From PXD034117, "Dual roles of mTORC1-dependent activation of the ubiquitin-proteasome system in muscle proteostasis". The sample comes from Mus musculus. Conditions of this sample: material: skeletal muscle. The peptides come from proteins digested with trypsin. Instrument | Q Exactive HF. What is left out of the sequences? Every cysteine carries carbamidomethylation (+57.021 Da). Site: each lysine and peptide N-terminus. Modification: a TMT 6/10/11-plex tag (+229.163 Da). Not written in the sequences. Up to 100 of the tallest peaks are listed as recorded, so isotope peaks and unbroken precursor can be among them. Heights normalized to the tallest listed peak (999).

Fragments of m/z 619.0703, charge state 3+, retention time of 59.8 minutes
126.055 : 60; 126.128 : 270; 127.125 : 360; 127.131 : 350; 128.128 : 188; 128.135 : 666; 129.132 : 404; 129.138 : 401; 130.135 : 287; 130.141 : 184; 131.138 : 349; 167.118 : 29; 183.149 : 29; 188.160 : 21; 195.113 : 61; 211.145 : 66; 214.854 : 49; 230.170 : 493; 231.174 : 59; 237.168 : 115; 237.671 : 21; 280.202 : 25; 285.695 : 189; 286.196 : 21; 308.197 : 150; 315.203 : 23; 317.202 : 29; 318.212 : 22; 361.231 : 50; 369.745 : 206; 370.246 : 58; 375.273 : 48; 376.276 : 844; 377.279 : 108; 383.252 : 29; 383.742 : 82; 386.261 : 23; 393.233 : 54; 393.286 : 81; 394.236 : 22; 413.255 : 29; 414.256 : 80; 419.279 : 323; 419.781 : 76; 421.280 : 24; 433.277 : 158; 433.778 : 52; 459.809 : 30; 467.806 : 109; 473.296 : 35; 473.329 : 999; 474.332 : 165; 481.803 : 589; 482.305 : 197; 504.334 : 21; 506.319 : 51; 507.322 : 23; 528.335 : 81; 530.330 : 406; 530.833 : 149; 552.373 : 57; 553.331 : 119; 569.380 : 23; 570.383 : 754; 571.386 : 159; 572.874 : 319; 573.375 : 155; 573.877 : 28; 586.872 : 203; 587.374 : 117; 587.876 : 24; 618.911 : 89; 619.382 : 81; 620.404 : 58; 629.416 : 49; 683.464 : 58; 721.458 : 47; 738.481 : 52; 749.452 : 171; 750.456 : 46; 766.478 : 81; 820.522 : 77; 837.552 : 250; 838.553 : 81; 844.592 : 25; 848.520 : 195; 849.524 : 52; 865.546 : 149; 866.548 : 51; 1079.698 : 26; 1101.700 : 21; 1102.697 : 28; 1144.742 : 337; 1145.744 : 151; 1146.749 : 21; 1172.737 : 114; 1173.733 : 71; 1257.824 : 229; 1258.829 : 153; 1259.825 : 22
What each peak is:
- y1 +K, 376.28
- y2 +P, 473.33
- y2++, 237.17
- y3 +P, 570.38
- y3++, 285.70
- y4 +I, 683.46
- b2 +PS, 414.26
- b5 +RPV, 766.48
- b5++, 383.74
- b6 +V, 865.55
- b6++, 433.28
- b7++ +P, 481.80
- b8++ +P, 530.33
- b9 +L, 1172.74
- b9++, 586.87
- y3-H2O, 552.37
- b3-NH3, 553.33
- b5-NH3, 749.45
- b6-NH3, 848.52
- a2, 386.26
- a5, 738.48
- a6, 837.55
- a9, 1144.74
- internal-PP-CO, 167.12
- internal-PL-CO, 183.15
- internal-PP, 195.11
- internal-PL, 211.15
- internal-PPL, 308.20
- internal-PPLI, 421.28
- whole tag, 230.17
- reporter, 126.13
- reporter, 127.13
- reporter, 127.13
- reporter, 128.13
- reporter, 128.14
- reporter, 129.13
- reporter, 129.14
- reporter, 130.14
- reporter, 130.14
- reporter, 131.14
- whole tag M+1, 231.17
- y2++ M+1, 237.67
- y3++ M+1, 286.20
- y1 M+1, 377.28
- b6++ M+1, 433.78
- y2 M+1, 474.33
- b7++ M+1, 482.31
- b8++ M+1, 530.83
- y3 M+1, 571.39
- b9++ M+1, 587.37
- b9++ M+2, 587.88
- b5-NH3 M+1, 750.46
- a6 M+1, 838.55
- b6-NH3 M+1, 849.52
- b6 M+1, 866.55
- a9 M+1, 1145.74
- a9 M+2, 1146.75
- b9 M+1, 1173.73
Best hit: PSRPVVPPLIPPK, probability 99%
PTMs: only the fixed ones; Formula: C83[13C]8H153N19[15N]2O19; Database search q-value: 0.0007; Source protein: Troponin T, slow skeletal muscle (Tnnt1, O88346); Position in protein: 42-54; Order not shown by the fragments: P1-S2, R3-V5